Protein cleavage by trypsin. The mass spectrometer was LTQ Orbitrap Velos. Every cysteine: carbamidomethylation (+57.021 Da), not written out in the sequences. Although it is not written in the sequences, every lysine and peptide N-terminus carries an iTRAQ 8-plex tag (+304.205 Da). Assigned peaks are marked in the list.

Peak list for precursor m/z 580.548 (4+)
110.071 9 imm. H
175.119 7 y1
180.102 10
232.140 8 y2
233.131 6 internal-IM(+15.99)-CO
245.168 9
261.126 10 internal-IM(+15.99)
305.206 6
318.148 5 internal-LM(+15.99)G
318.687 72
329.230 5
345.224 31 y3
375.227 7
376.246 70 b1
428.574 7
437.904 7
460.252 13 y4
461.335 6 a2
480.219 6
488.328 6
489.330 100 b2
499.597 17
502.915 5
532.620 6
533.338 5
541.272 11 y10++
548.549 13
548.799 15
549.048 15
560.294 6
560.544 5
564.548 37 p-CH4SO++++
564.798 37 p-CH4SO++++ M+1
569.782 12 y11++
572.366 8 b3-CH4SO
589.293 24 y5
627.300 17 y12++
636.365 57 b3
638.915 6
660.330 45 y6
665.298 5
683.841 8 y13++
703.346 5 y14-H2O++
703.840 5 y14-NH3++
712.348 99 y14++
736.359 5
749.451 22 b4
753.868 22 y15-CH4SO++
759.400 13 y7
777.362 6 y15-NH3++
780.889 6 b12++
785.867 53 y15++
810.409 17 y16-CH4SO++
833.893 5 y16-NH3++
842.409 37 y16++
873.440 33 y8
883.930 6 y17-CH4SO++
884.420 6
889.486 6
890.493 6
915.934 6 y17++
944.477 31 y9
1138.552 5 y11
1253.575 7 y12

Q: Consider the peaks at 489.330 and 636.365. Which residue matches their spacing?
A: A residue mass of 147.035, that of methionine (M) with oxidation, matches the observed gap of 147.035.

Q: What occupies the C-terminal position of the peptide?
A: Arginine [R].

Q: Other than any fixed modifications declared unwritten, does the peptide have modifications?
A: Yes. What should be reported: oxidation on M3 and oxidation on M5.

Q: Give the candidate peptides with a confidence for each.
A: AIM(+15.99)LM(+15.99)GLDGHANVAEDIGR [very strong, 99%]

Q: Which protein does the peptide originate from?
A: mitochondrial processing peptidase (PHATRDRAFT_20787, B7G150), residues 390 to 408.

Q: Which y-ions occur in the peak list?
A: y1, y2, y3, y4, y5, y6, y7, y8, y9, y10, y11, y12, y13, y14, y15, y16 and y17.

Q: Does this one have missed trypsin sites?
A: Missed cleavages: none.